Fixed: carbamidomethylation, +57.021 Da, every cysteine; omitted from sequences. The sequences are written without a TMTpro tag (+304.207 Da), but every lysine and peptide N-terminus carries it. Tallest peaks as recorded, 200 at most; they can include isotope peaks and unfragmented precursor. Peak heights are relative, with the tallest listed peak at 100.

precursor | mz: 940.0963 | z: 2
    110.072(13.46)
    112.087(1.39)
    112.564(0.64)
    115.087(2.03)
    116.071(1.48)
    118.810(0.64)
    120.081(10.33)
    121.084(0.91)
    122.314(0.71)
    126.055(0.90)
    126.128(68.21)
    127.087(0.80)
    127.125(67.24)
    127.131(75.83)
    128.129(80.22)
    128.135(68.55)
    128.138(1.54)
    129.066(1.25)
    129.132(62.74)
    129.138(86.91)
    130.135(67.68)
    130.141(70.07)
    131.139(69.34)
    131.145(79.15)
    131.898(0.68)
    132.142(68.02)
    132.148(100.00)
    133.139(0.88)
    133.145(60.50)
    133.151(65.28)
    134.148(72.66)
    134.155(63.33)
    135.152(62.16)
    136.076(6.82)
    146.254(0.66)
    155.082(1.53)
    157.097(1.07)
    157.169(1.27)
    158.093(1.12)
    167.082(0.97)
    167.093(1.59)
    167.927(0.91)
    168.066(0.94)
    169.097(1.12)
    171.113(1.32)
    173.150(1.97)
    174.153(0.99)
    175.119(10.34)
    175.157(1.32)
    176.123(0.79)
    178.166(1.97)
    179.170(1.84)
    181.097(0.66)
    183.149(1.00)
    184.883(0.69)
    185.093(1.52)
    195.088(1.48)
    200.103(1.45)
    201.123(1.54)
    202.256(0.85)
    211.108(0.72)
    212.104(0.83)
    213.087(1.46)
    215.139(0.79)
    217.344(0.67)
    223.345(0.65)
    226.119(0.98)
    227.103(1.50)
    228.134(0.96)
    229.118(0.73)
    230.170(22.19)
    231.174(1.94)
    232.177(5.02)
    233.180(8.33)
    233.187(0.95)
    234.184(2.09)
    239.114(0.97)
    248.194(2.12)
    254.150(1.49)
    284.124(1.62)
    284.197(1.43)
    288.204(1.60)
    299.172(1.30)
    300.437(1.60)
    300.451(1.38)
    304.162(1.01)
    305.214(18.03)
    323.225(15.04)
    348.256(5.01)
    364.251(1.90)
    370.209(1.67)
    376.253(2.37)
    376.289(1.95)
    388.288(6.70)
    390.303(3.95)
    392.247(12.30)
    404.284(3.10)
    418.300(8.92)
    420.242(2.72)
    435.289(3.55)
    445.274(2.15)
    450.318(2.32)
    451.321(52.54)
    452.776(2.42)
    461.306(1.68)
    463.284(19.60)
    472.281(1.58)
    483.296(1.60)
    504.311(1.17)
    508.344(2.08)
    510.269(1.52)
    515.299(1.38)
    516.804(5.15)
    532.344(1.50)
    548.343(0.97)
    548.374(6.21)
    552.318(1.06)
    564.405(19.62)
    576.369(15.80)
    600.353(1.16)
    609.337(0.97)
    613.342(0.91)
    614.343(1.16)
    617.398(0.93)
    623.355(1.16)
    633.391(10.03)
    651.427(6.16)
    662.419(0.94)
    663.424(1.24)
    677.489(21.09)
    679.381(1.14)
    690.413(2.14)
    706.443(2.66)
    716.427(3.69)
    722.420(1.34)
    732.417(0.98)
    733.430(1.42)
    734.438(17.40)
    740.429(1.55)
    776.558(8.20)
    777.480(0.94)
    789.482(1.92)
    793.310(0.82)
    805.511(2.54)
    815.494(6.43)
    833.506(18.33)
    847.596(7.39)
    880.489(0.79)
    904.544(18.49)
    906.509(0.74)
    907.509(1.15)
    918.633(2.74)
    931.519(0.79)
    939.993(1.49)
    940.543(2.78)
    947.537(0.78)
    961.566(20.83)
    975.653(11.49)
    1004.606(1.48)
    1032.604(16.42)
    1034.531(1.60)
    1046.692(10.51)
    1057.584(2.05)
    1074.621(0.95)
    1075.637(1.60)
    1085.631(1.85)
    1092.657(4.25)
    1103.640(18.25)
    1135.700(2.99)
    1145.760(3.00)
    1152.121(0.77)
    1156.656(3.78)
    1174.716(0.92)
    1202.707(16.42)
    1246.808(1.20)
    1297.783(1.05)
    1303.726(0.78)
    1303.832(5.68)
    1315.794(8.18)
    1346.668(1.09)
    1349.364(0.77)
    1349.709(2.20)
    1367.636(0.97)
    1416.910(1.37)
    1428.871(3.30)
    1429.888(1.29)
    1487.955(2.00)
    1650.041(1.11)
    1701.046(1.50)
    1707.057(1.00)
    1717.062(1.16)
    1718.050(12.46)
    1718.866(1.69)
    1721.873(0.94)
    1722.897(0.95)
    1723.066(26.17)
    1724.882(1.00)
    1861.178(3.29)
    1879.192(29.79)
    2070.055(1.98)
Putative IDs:
  SALGTVAGAAVLLK	0.99
Elemental formula: C73[13C]14H153N17[15N]4O23
Error: -1.0 ppm
Bonds covered: 13 of 13
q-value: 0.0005
Protein: Retinol dehydrogenase 13 (RDH13, Q8NBN7)
Position in protein: 9-22
Organism: Homo sapiens
Ions assigned: 126.128 reporter, 127.125 reporter, 127.131 reporter, 128.129 reporter, 128.135 reporter, 128.138 reporter, 129.066 int AG, 129.132 reporter, 129.138 reporter, 130.135 reporter, 130.141 reporter, 131.139 reporter, 131.145 reporter, 132.142 reporter, 132.148 reporter, 133.139 reporter, 133.145 reporter, 133.151 reporter, 134.148 reporter, 134.155 reporter, 135.152 reporter, 171.113 int LG, 200.103 int AGA, 201.123 int TV, 228.134 int VAG, 284.197 int AVL, 299.172 int VAGA, 305.214 tag ion, 364.251 a1, 392.247 b1, 435.289 a2, 445.274 b2-H2O, 451.321 y1, 463.284 b2, 548.374 a3, 564.405 y2, 576.369 b3, 633.391 b4, 677.489 y3, 706.443 a5, 716.427 b5-H2O, 734.438 b5, 776.558 y4, 805.511 a6, 815.494 b6-H2O, 833.506 b6, 847.596 y5, 904.544 b7, 918.633 y6, 961.566 b8, 975.653 y7, 1004.606 a9, 1032.604 b9, 1046.692 y8, 1085.631 b10-H2O, 1103.640 b10, 1145.760 y9, 1174.716 a11, 1202.707 b11, 1246.808 y10, 1297.783 b12-H2O, 1303.832 y11, 1315.794 b12, 1416.910 y12, 1428.871 b13, 1487.955 y13, 1879.192 precursor

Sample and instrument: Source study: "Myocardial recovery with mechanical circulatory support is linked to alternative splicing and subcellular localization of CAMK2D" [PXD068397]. The sample was sourced from Homo sapiens. The enzyme used for digestion was trypsin. Data acquired on Q Exactive HF-X. Peaks come from MaxQuant's processed lists, in which most multiply charged fragments are given as 1+.